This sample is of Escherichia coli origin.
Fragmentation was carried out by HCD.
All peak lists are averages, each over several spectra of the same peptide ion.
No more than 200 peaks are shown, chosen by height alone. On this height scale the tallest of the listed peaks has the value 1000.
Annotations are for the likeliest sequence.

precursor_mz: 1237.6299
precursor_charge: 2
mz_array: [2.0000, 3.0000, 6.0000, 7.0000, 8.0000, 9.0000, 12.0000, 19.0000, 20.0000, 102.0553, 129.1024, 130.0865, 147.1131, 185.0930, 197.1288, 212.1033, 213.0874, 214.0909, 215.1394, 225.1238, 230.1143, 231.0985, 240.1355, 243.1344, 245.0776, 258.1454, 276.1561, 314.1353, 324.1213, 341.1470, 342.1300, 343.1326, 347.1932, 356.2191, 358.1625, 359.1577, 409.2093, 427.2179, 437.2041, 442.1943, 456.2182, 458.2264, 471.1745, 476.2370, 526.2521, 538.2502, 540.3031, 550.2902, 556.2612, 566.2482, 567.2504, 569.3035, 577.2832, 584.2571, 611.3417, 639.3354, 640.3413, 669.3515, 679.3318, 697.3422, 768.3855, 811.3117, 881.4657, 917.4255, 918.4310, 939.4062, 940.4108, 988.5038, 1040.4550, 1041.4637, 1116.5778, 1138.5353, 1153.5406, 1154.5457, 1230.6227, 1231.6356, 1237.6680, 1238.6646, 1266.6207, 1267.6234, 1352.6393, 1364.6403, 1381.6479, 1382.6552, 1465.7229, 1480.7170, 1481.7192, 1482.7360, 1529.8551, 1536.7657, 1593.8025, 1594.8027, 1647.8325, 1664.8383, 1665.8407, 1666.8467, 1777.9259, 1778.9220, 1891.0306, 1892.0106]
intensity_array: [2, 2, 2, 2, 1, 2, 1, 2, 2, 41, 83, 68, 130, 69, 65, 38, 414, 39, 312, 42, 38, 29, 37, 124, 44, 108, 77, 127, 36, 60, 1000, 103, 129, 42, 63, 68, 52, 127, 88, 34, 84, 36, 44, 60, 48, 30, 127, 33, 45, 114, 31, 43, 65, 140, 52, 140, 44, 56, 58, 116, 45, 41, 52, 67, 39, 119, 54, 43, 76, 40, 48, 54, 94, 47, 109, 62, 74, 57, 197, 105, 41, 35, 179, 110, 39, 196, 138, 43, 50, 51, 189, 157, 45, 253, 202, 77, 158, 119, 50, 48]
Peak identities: 147.11 y1, 276.16 y2, 347.19 y3, 476.24 y4, 577.28 y5, 939.41 y8, 1040.46 y9, 1153.54 y10, 1266.62 y11, 1381.65 y12, 1480.72 y13, 1593.80 y14, 1664.84 y15, 1777.93 y16, 1116.58 y20^2, 243.13 b2, 584.26 b5, 697.34 b6, 881.47 b8, 129.10 y1-H2O, 130.09 y1-NH3, 258.15 y2-H2O, 458.23 y4-H2O, 225.12 b2-H2O, 437.20 b4-H2O, 566.25 b5-H2O, 679.33 b6-H2O, 102.06 a1, 215.14 a2, 556.26 a5, 669.35 a6, 185.09 int(PD-CO), 212.10 int(PN), 213.09 int(PD), 231.10 int(TE), 245.08 int(DE), 324.12 int(PDE-H2O), 342.13 int(PDE), 356.22 int(ELL), 358.16 int(DEL), 639.34 int(PDELLA), 214.09 int(PD) 13C, 343.13 int(PDE) 13C, 567.25 b5-H2O 13C, 640.34 int(PDELLA) 13C, 940.41 y8 13C, 1041.46 y9 13C, 1154.55 y10 13C, 1267.62 y11 13C, 1382.66 y12 13C, 1481.72 y13 13C, 1482.74 y13 13C2, 1594.80 y14 13C, 1665.84 y15 13C, 1666.85 y15 13C2, 1778.92 y16 13C
Interpretation: ELPDELLALVDIITPNETEAEK with a sodium ion in place of a proton (+21.982 Da) (unlocalised) (confidence 0.99)
Protein match: Ribokinase (rbsK, P0A9J6)
Residues: 172-193
Taxon: Escherichia coli